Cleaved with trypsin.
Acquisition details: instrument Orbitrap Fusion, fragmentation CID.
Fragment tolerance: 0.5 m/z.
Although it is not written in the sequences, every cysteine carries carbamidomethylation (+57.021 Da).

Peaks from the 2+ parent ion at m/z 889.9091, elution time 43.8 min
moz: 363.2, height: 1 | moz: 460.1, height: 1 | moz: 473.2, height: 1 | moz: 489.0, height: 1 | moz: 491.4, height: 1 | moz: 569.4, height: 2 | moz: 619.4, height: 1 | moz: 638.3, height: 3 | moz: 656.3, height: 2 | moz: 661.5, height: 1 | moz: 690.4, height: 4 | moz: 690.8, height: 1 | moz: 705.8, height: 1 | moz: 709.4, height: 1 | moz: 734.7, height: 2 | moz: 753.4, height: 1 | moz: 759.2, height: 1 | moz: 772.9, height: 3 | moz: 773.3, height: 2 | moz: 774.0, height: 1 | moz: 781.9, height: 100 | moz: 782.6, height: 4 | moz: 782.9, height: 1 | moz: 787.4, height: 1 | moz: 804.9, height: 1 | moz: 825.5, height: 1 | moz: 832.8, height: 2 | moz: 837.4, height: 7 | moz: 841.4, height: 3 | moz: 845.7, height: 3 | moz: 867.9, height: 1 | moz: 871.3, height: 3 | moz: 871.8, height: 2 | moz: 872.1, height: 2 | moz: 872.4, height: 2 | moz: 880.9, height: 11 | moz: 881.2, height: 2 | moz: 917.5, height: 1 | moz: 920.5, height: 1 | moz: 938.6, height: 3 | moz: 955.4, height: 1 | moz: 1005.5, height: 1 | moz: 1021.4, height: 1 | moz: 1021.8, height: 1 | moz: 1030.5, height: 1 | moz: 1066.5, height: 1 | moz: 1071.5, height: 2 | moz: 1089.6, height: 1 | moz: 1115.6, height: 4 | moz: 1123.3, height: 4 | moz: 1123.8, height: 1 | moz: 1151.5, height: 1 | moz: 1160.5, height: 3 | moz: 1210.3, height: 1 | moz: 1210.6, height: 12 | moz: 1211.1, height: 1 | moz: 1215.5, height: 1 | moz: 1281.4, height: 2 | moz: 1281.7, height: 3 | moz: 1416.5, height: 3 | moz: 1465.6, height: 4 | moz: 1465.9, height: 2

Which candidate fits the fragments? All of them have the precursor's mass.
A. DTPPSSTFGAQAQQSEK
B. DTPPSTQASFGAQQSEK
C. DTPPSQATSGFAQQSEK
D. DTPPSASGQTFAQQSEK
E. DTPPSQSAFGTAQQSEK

Candidate D, DTPPSASGQTFAQQSEK.

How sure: 0.99
Interpreted peaks: 690.4 = y6+, 837.4 = y7+, 938.6 = y8+, 1210.6 = y11+, 1281.7 = y12+, 1465.6 = y14+, 781.9 = y15++, 569.4 = b6+, 841.4 = b9+, 1160.5 = b12+, 1416.5 = b14+, 772.9 = y15-H2O++, 638.3 = b7-H2O+, 880.9 = precursor-H2O++